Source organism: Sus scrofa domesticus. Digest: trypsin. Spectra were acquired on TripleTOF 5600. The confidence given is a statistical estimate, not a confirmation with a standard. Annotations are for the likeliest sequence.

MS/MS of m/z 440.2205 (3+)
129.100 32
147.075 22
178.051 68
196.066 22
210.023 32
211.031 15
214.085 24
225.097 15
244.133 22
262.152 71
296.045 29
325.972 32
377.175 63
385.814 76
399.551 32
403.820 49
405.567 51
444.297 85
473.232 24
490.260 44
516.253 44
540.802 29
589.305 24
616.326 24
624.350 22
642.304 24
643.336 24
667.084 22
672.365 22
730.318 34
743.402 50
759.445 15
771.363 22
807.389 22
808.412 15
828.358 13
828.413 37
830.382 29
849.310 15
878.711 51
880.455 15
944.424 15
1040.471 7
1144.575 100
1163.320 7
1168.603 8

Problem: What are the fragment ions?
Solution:
- 147.08: a2+
- 262.15: y2+
- 377.18: y3+
- 473.23: y4-NH3+
- 490.26: y4+
- 516.25: y9++
- 672.37: y6-CH4SO+
- 730.32: b7+
- 743.40: y7-CH4SO+
- 807.39: y7+
- 880.46: y8-CH4SO+
- 1144.58: y10+

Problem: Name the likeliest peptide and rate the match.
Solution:
#1 SSLSHAM[+15.9949]VLDSR [firm, 99%]

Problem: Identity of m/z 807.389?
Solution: Ion y7+ is the peak at m/z 807.389: the last 7 residues (AMVLDSR), charge 1+.

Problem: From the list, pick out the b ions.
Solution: b7.

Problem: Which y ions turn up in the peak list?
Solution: y2, y3, y4, y7, y9 and y10.

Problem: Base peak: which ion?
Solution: The peak at m/z 1144.575 is y10+: the last 10 residues (LSHAMVLDSR), charge 1+.